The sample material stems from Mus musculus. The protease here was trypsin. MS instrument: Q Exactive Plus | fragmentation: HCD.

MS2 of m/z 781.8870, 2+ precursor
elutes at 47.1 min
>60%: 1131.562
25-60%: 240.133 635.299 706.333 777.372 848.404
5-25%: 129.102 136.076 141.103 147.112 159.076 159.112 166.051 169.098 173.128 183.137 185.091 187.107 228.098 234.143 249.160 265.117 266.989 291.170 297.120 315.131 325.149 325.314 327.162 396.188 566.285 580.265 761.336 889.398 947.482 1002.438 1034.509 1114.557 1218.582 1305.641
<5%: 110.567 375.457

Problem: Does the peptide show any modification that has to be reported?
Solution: No, none.

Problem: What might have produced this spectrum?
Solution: VSASSPSVAAASQADSK
Confidence: 99%

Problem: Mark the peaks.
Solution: [(129.102, "y1-18"), (147.112, "y1"), (159.076, "int SA"), (159.112, "a2"), (169.098, "b2-18"), (185.091, "int SP"), (187.107, "b2"), (234.143, "y2"), (240.133, "b3-18"), (315.131, "int QAD"), (327.162, "b4-18"), (566.285, "y12(2+)"), (635.299, "y6"), (706.333, "y7"), (777.372, "y8"), (848.404, "y9"), (947.482, "y10"), (1034.509, "y11"), (1131.562, "y12"), (1218.582, "y13")]

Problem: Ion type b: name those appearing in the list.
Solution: b2.

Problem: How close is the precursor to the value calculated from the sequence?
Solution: The error is +0.7 ppm, given a calculated m/z of 781.8865.

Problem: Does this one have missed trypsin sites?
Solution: The peptide contains none.